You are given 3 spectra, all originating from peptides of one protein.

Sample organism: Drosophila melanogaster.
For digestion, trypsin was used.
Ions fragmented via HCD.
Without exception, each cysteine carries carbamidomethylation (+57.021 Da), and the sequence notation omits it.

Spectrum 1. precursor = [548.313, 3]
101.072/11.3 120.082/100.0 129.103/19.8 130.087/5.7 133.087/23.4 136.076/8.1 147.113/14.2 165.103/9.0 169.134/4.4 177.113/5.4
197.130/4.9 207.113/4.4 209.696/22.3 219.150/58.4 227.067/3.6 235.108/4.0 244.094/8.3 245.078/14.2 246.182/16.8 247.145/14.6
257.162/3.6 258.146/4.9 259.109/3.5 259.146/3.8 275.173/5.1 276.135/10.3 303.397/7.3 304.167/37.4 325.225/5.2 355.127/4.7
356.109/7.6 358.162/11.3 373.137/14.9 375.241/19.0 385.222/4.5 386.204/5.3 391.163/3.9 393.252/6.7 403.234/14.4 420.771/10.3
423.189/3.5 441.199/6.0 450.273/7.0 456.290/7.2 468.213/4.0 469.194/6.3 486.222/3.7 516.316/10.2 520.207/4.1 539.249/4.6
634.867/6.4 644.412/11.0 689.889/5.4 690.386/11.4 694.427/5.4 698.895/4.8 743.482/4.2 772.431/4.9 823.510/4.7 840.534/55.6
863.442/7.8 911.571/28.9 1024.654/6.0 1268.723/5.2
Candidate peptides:
#1 VFQDEIAPVKIQQK (99%)
What each peak is:
101.072/11.3 [Q immonium] 120.082/100.0 [F immonium] 129.103/19.8 [y(1)-18] 130.087/5.7 [y(1)-17] 133.087/23.4 [?] 136.076/8.1 [?] 147.113/14.2 [y(1)] 165.103/9.0 [?] 169.134/4.4 [int PV-28] 177.113/5.4 [?]
197.130/4.9 [int PV] 207.113/4.4 [?] 209.696/22.3 [?] 219.150/58.4 [a(2)] 227.067/3.6 [int DE-18] 235.108/4.0 [?] 244.094/8.3 [int QD] 245.078/14.2 [int DE] 246.182/16.8 [?] 247.145/14.6 [b(2)]
257.162/3.6 [y(2)-18] 258.146/4.9 [y(2)-17] 259.109/3.5 [?] 259.146/3.8 [?] 275.173/5.1 [y(2)] 276.135/10.3 [int FQ] 303.397/7.3 [?] 304.167/37.4 [?] 325.225/5.2 [int PVK] 355.127/4.7 [int QDE-18]
356.109/7.6 [?] 358.162/11.3 [int DEI] 373.137/14.9 [int QDE] 375.241/19.0 [?] 385.222/4.5 [y(3)-18] 386.204/5.3 [y(3)-17] 391.163/3.9 [int FQD] 393.252/6.7 [?] 403.234/14.4 [y(3)] 420.771/10.3 [y(7)^2]
423.189/3.5 [?] 441.199/6.0 [?] 450.273/7.0 [?] 456.290/7.2 [y(8)^2] 468.213/4.0 [?] 469.194/6.3 [?] 486.222/3.7 [int QDEI] 516.316/10.2 [y(4)] 520.207/4.1 [int FQDE] 539.249/4.6 [?]
634.867/6.4 [y(11)^2] 644.412/11.0 [y(5)] 689.889/5.4 [y(12)-18^2] 690.386/11.4 [y(12)-17^2] 694.427/5.4 [int PVKIQQ] 698.895/4.8 [y(12)^2] 743.482/4.2 [y(6)] 772.431/4.9 [y(13)^2] 823.510/4.7 [y(7)-17] 840.534/55.6 [y(7)]
863.442/7.8 [?] 911.571/28.9 [y(8)] 1024.654/6.0 [y(9)] 1268.723/5.2 [y(11)]

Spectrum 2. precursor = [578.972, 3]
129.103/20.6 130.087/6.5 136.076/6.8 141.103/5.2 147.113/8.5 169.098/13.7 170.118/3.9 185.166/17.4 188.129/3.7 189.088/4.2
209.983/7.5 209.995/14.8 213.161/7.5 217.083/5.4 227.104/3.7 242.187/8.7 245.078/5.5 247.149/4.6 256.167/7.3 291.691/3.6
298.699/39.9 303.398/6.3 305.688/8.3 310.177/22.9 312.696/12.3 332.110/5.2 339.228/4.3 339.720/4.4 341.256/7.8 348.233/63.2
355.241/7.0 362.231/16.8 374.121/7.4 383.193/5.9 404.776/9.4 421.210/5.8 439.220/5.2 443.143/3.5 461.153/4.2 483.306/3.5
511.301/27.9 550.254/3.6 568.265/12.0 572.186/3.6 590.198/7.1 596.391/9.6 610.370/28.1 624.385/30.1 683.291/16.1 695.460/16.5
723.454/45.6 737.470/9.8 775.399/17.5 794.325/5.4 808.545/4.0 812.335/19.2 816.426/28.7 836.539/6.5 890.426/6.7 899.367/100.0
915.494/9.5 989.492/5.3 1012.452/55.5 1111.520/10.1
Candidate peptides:
#1 RKPEIVISEDEEYK (99%)
What each peak is:
129.103/20.6 [y(1)-18] 130.087/6.5 [y(1)-17] 136.076/6.8 [Y immonium] 141.103/5.2 [?] 147.113/8.5 [y(1)] 169.098/13.7 [?] 170.118/3.9 [?] 185.166/17.4 [int IV-28] 188.129/3.7 [?] 189.088/4.2 [int SE-28]
209.983/7.5 [?] 209.995/14.8 [?] 213.161/7.5 [int IV] 217.083/5.4 [int SE] 227.104/3.7 [int PE] 242.187/8.7 [?] 245.078/5.5 [int ED] 247.149/4.6 [b(4)-18^2] 256.167/7.3 [?] 291.691/3.6 [?]
298.699/39.9 [?] 303.398/6.3 [?] 305.688/8.3 [?] 310.177/22.9 [y(2)] 312.696/12.3 [b(5)^2] 332.110/5.2 [int SED] 339.228/4.3 [?] 339.720/4.4 [?] 341.256/7.8 [?] 348.233/63.2 [?]
355.241/7.0 [?] 362.231/16.8 [b(6)^2] 374.121/7.4 [int EDE] 383.193/5.9 [?] 404.776/9.4 [?] 421.210/5.8 [y(3)-18] 439.220/5.2 [y(3)] 443.143/3.5 [?] 461.153/4.2 [int SEDE] 483.306/3.5 [a(4)]
511.301/27.9 [b(4)] 550.254/3.6 [y(4)-18] 568.265/12.0 [y(4)] 572.186/3.6 [?] 590.198/7.1 [?] 596.391/9.6 [a(5)] 610.370/28.1 [?] 624.385/30.1 [b(5)] 683.291/16.1 [y(5)] 695.460/16.5 [a(6)]
723.454/45.6 [b(6)] 737.470/9.8 [?] 775.399/17.5 [?] 794.325/5.4 [y(6)-18] 808.545/4.0 [a(7)] 812.335/19.2 [y(6)] 816.426/28.7 [?] 836.539/6.5 [b(7)] 890.426/6.7 [?] 899.367/100.0 [y(7)]
915.494/9.5 [?] 989.492/5.3 [?] 1012.452/55.5 [y(8)] 1111.520/10.1 [y(9)]

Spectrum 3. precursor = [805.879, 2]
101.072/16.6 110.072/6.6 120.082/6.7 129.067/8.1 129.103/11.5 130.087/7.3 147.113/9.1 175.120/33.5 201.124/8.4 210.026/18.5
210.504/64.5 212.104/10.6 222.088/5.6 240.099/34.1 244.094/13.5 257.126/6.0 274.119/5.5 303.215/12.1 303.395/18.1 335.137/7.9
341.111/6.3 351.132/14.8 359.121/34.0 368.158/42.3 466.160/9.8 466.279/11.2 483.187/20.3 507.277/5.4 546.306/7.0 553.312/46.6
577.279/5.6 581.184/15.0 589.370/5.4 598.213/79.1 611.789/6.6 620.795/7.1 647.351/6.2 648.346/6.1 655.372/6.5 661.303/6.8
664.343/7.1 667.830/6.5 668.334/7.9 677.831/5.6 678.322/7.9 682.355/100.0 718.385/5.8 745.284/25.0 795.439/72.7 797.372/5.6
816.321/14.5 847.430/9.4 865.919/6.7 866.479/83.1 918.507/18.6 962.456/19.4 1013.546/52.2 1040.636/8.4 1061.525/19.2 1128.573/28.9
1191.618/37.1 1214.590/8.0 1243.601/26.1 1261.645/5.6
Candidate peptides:
#1 [Gln->pyro-Glu]-QQQDDFAIESYKR (99%)
What each peak is:
101.072/16.6 [Q immonium] 110.072/6.6 [?] 120.082/6.7 [F immonium] 129.067/8.1 [?] 129.103/11.5 [?] 130.087/7.3 [?] 147.113/9.1 [?] 175.120/33.5 [y(1)] 201.124/8.4 [?] 210.026/18.5 [?]
210.504/64.5 [?] 212.104/10.6 [a(2)] 222.088/5.6 [b(2)-18] 240.099/34.1 [b(2)] 244.094/13.5 [int QD] 257.126/6.0 [int QQ] 274.119/5.5 [?] 303.215/12.1 [y(2)] 303.395/18.1 [?] 335.137/7.9 [?]
341.111/6.3 [?] 351.132/14.8 [b(3)-17] 359.121/34.0 [int QDD] 368.158/42.3 [b(3)] 466.160/9.8 [b(4)-17] 466.279/11.2 [y(3)] 483.187/20.3 [b(4)] 507.277/5.4 [y(8)^2] 546.306/7.0 [?] 553.312/46.6 [y(4)]
577.279/5.6 [?] 581.184/15.0 [b(5)-17] 589.370/5.4 [?] 598.213/79.1 [b(5)] 611.789/6.6 [?] 620.795/7.1 [?] 647.351/6.2 [?] 648.346/6.1 [?] 655.372/6.5 [?] 661.303/6.8 [?]
664.343/7.1 [y(5)-18] 667.830/6.5 [?] 668.334/7.9 [?] 677.831/5.6 [?] 678.322/7.9 [?] 682.355/100.0 [y(5)] 718.385/5.8 [?] 745.284/25.0 [b(6)] 795.439/72.7 [y(6)] 797.372/5.6 [p-17^2]
816.321/14.5 [b(7)] 847.430/9.4 [?] 865.919/6.7 [?] 866.479/83.1 [y(7)] 918.507/18.6 [?] 962.456/19.4 [?] 1013.546/52.2 [y(8)] 1040.636/8.4 [?] 1061.525/19.2 [?] 1128.573/28.9 [y(9)]
1191.618/37.1 [?] 1214.590/8.0 [?] 1243.601/26.1 [y(10)] 1261.645/5.6 [?]

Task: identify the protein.
Acetyl-CoA acetyltransferase 1, isoform A (Acat1, Q9W3N9).

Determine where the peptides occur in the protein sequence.
QQQDDFAIESYKR (192-204), VFQDEIAPVKIQQK (213-226), RKPEIVISEDEEYK (227-240).

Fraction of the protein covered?
They cover 10% of the protein, 41 of its 410 residues.